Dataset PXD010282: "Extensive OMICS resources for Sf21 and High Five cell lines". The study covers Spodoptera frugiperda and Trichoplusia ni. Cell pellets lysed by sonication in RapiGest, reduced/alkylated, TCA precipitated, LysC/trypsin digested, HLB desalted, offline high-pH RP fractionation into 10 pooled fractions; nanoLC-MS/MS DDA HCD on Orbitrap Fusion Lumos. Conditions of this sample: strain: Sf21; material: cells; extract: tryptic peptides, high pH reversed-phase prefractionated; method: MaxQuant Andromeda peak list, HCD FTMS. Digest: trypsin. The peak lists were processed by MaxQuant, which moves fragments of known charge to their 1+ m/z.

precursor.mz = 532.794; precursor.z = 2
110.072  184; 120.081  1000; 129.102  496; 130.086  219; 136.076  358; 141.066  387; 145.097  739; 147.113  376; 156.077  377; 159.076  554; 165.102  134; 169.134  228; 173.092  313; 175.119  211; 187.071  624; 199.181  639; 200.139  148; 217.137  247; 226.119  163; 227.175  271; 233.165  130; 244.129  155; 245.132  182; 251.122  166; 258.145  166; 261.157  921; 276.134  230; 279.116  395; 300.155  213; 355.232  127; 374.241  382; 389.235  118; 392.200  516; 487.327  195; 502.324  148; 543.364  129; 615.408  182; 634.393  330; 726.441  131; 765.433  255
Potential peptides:
* GEIMFLINK, 99%
Matched intensity: 64% | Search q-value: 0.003 | Neutral mass: 1063.573 Da
Fragment assignments: {"147.11": "y1+", "261.16": "y2+", "374.24": "y3+", "487.33": "y4+", "634.39": "y5+", "765.43": "y6+", "187.07": "b2+", "300.16": "b3+", "129.10": "y1-H2O+", "130.09": "y1-NH3+", "244.13": "y2-NH3+", "159.08": "a2+", "199.18": "LI-CO internal", "217.14": "IM-CO internal", "227.18": "LI internal", "245.13": "IM internal", "251.12": "MF-CO internal", "279.12": "MF internal", "392.20": "IMF internal", "120.08": "immonium F"}